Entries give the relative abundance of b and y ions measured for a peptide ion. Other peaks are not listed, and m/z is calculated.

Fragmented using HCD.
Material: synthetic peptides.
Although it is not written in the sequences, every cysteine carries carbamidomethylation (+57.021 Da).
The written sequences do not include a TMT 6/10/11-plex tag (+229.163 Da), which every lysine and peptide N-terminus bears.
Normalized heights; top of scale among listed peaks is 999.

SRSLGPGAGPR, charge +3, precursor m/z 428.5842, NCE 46
175.119 <999> y1+
237.155 <330> b2++
272.172 <290> y2+
280.671 <90> b3++
317.202 <180> b1+
329.193 <140> y3+
365.724 <220> b5++
400.230 <190> y4+
414.250 <130> b6++
442.761 <380> b7++
457.252 <789> y5+
478.280 <70> b8++
554.305 <330> y6+
611.326 <380> y7+
724.410 <80> y8+
811.442 <210> y9+
884.515 <60> b7+

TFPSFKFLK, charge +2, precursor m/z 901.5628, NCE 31
331.218 <490> b1+
376.276 <350> y1+
478.286 <759> b2+
489.360 <120> y2+
497.347 <20> y4++
570.881 <40> y5++
575.339 <10> b3+
583.852 <80> b6++
636.428 <150> y3+
657.387 <230> b7++
662.371 <60> b4+
662.923 <599> y7++
713.929 <250> b8++
736.458 <440> y8++
809.440 <60> b5+
993.686 <140> y4+
1140.755 <80> y5+
1166.697 <160> b6+
1227.786 <100> y6+
1313.766 <130> b7+
1324.839 <999> y7+
1426.850 <200> b8+
1471.908 <300> y8+

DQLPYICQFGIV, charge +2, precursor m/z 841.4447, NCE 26
231.170 <40> y2+
586.340 <559> b3+
846.456 <390> b5+
959.540 <999> b6+
1096.550 <40> y9+
1119.571 <260> b7+
1247.629 <290> b8+
1394.698 <50> b9+
1451.719 <260> b10+

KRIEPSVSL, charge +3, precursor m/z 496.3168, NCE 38
132.102 <420> y1+
219.134 <539> y2+
372.268 <50> b2++
428.810 <20> b3++
493.332 <280> b4++
541.858 <50> b5++
585.374 <999> b6++
634.908 <240> b7++
678.424 <130> b8++
1169.741 <10> b6+

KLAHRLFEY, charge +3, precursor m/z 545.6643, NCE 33
182.081 <999> y1+
294.218 <918> b1++
311.124 <54> y2+
350.760 <648> b2++
386.278 <756> b3++
454.808 <405> b4++
532.858 <135> b5++
727.456 <243> b8++
864.436 <270> y6+
935.473 <243> y7+
1048.557 <297> y8+

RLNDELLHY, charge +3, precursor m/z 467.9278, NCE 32
182.081 <80> y1+
307.203 <10> b3++
319.140 <180> y2+
364.716 <210> b4++
429.238 <579> b5++
432.224 <20> y3+
485.780 <889> b6++
542.322 <999> b7++
545.308 <10> y4+
610.851 <40> b8++
728.425 <50> b4+
857.468 <150> b5+
970.552 <320> b6+
1083.636 <110> b7+

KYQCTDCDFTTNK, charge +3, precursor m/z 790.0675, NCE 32
294.218 <40> b1++
296.187 <20> y3++
375.749 <50> b2++
376.276 <190> y1+
439.779 <130> b3++
490.319 <190> y2+
519.794 <130> b4++
570.318 <80> b5++
587.428 <70> b1+
591.366 <320> y3+
627.831 <619> b6++
692.414 <320> y4+
707.847 <140> b7++
765.360 <999> b8++
838.894 <190> b9++
839.482 <240> y5+
878.550 <30> b3+
889.418 <110> b10++
954.509 <110> y6+
996.963 <60> b12++
1114.540 <190> y7+
1229.567 <50> y8+
1254.655 <50> b6+
1330.615 <50> y9+
1529.713 <40> b8+

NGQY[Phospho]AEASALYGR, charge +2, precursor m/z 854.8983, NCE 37
175.119 <999> y1+
232.140 <420> y2+
344.213 <819> b1+
395.204 <350> y3+
401.235 <340> b2+
508.288 <190> y4+
529.293 <460> b3+
579.325 <170> y5+
666.357 <220> y6+
737.394 <470> y7+
772.323 <210> b4+
843.360 <240> b5+
866.437 <130> y8+
937.474 <160> y9+
972.403 <260> b6+
1043.440 <80> b7+
1180.503 <60> y10+
1201.509 <90> b9+
1314.593 <60> b10+
1365.583 <150> y12+

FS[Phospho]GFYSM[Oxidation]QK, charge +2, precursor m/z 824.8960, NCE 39
376.276 <999> y1+
377.239 <849> b1+
504.334 <519> y2+
544.237 <60> b2+
651.370 <80> y3+
738.402 <70> y4+
748.327 <70> b4+
901.465 <70> y5+

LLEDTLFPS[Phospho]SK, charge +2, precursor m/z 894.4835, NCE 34
343.254 <699> b1+
376.276 <390> y1+
456.338 <350> b2+
463.308 <410> y2+
585.381 <340> b3+
700.408 <959> b4+
801.456 <599> b5+
914.540 <869> b6+
1061.608 <999> b7+

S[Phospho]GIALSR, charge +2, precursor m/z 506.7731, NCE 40
175.119 <999> y1+
262.151 <180> y2+
375.235 <160> y3+
397.169 <200> b1+
446.272 <330> y4+
559.356 <150> y5+
567.274 <230> b3+
616.378 <350> y6+
638.311 <400> b4+
751.395 <90> b5+

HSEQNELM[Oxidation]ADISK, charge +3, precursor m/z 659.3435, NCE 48
184.118 <90> b1++
227.634 <140> b2++
292.156 <240> b3++
356.185 <500> b4++
367.229 <999> b1+
376.276 <500> y1+
413.206 <340> b5++
454.261 <450> b2+
463.308 <959> y2+
477.728 <170> b6++
576.392 <340> y3+
583.304 <659> b3+
691.419 <140> y4+
711.362 <270> b4+
762.456 <100> y5+
825.405 <210> b5+
954.448 <90> b6+
1067.532 <10> b7+

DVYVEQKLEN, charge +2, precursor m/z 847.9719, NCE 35
133.061 <10> y1+
345.197 <999> b1+
444.266 <480> b2+
607.329 <430> b3+
660.882 <260> b7++
706.397 <210> b4+
717.424 <120> b8++
732.445 <90> y4+
781.945 <170> b9++
835.440 <200> b5+
860.504 <80> y5+
963.498 <90> b6+
989.547 <90> y6+
1088.615 <60> y7+
1251.678 <60> y8+
1350.747 <30> y9+

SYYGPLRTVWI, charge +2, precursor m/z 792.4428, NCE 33
317.202 <833> b1+
318.181 <500> y2+
480.266 <666> b2+
533.798 <666> b7++
584.322 <333> b8++
633.856 <666> b9++
643.329 <666> b3+
700.350 <666> b4+
726.896 <999> b10++
910.487 <166> b6+
941.557 <500> y8+
1104.620 <333> y9+
1267.683 <333> y10+